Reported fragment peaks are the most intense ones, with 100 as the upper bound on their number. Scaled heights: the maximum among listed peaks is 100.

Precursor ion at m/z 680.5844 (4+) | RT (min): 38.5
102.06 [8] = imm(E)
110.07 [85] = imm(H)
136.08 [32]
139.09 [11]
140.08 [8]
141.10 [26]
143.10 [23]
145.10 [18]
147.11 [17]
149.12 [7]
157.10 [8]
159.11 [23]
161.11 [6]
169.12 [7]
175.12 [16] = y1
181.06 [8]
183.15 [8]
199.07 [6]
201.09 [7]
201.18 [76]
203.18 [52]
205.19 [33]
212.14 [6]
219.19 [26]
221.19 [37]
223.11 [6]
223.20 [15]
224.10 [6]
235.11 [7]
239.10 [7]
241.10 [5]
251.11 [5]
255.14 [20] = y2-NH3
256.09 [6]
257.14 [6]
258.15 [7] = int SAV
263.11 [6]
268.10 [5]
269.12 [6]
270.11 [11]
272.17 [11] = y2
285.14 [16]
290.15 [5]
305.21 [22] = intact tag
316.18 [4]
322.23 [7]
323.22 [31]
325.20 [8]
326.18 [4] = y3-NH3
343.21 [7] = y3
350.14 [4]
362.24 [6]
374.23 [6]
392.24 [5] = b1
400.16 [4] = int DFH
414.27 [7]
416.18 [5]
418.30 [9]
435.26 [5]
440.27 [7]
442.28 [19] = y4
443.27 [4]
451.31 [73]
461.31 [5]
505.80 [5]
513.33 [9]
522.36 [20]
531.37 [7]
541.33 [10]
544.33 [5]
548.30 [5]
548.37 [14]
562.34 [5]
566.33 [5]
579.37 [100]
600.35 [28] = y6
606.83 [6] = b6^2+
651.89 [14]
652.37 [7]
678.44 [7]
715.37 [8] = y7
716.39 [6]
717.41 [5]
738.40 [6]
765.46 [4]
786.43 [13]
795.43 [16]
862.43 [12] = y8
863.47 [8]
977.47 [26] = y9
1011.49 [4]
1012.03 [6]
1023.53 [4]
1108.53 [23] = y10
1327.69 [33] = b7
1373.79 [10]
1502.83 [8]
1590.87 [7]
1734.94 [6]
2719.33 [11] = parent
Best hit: [+304.2054]-SK[+304.2054]GESDDFHMDFDSAVAPR
How sure: near certain
Calculated mass: 2718.3169 Da
Mass error: -3.1 ppm
Bonds covered: 12 of 18
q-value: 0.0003
Protein's organism: Homo sapiens
Measured neutral mass: 2718.308 Da

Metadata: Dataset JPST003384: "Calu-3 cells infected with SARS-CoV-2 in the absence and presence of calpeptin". The sample was obtained from Homo sapiens. The sample: strain: Calu-3; material: cells. Digested with trypsin. The spectra were recorded on TripleTOF 5600.